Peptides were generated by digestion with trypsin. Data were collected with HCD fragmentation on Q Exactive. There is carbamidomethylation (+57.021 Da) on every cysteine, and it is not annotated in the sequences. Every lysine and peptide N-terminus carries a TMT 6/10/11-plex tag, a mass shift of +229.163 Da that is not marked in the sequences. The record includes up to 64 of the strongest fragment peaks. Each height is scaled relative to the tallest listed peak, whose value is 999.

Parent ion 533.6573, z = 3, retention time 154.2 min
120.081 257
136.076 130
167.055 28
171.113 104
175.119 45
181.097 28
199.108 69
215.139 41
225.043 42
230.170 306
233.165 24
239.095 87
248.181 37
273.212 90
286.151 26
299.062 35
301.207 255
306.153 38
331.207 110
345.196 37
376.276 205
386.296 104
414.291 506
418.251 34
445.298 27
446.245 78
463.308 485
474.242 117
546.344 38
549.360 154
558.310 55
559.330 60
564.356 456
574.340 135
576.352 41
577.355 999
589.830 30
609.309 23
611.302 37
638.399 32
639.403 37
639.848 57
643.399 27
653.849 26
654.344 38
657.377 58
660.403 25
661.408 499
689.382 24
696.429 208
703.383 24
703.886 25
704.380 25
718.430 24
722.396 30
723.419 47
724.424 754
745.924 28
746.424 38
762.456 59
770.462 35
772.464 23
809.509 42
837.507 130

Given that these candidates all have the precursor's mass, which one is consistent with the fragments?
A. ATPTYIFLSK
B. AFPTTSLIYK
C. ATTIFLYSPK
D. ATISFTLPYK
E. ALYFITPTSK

Answer: E (ALYFITPTSK). The b and y ion matches total 3 for A, 3 for B, 3 for C, 2 for D and 11 for E.

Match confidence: secure, 99%
Peaks accounted for: 120.081 -> imm. F; 136.076 -> imm. Y; 171.113 -> int(TP-CO); 181.097 -> int(TP-H2O); 199.108 -> int(TP); 215.139 -> int(IT); 230.170 -> intact tag; 273.212 -> a1; 301.207 -> b1; 331.207 -> y4++; 376.276 -> y1; 386.296 -> a2; 414.291 -> b2; 445.298 -> y2-H2O; 463.308 -> y2; 546.344 -> y3-H2O; 549.360 -> a3; 564.356 -> y3; 577.355 -> b3; 643.399 -> y4-H2O; 661.408 -> y4; 696.429 -> a4; 724.424 -> b4; 762.456 -> y5; 809.509 -> a5; 837.507 -> b5